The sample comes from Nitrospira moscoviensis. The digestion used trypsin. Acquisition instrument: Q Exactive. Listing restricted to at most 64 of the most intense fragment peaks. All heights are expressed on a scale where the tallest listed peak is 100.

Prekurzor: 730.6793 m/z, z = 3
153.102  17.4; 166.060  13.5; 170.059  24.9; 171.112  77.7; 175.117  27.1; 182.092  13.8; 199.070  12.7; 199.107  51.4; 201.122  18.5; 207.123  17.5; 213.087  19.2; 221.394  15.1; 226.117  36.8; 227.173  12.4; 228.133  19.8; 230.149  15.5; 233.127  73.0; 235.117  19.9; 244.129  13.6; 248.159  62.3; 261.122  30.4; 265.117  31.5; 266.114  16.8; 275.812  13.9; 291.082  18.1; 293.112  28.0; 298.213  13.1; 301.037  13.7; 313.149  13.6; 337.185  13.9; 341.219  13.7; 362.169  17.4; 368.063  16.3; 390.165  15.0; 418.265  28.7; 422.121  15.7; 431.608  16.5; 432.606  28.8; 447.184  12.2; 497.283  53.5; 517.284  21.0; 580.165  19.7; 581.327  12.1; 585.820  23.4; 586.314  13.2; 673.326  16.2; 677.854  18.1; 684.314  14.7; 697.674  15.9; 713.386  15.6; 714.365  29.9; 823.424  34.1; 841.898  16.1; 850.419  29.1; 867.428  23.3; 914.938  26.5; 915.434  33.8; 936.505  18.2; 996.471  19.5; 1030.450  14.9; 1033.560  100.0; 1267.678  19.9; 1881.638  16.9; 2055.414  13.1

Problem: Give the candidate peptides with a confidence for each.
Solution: TPYEETDSPHPLNQYGLTK
Chance of being right: 0.99

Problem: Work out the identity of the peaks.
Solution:
y9 1033.56
a2 171.11
PY-CO internal 233.13
y2 248.16
b2 199.11
y7 823.42
y16++ isotope 915.43
YE-CO internal 265.12
PY internal 261.12
y15++ 850.42
y4 418.27
YE internal 293.11
y16++ 914.94
y10++ 585.82
y9++ 517.28
y11 1267.68
PH internal 235.12
LN internal 228.13
y17++ 996.47
y4-NH3++ 201.12
y8 936.51
y12++ 677.85
PH-CO internal 207.12
b3 362.17
PLNQYG internal 673.33
y15-NH3++ 841.90
y2-H2O 230.15
PYE internal 390.17
b12++ 684.31
y5 581.33

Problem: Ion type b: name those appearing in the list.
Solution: b2, b3 and b12.

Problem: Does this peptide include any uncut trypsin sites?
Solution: No site was missed.